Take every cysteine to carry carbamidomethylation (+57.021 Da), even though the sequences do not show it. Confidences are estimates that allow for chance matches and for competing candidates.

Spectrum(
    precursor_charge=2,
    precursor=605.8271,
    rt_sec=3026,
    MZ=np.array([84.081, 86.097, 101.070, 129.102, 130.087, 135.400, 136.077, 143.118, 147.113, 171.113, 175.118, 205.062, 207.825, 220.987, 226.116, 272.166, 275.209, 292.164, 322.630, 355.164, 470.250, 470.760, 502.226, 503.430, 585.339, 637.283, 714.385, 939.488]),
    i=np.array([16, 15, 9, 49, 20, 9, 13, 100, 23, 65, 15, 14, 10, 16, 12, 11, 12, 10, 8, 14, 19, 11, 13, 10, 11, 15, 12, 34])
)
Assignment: GITPQEFYKK
P(correct): 99%
PTMs: none
Formula: C57H87N13O16
Intensity explained: 74%
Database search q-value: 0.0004
Species: Streptococcus pneumoniae
Precursor neutral mass: 1209.640 Da
Residues the ladder does not order: G1-I2, P4-Q5, F7-Y8
Interpreted peaks: imm(K-NH3) (84.081) | imm(L/I) (86.097) | imm(Q) (101.070) | y1-H2O (129.102) | y1-NH3 (130.087) | imm(Y) (136.077) | a2 (143.118) | y1 (147.113) | b2 (171.113) | y2 (275.209) | internal YK (292.164) | internal PQE (355.164) | y7++ (470.250) | y4 (585.339) | y5 (714.385) | y7 (939.488)

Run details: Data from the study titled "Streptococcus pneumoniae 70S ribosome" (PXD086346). Taxonomy: Streptococcus pneumoniae TIGR4. Sample conditions: strain: TIGR4; material: purified 70S ribosome; extract: in-gel trypsin digest, three gel slices. The protease here was trypsin. MS/MS acquired on Q Exactive HF.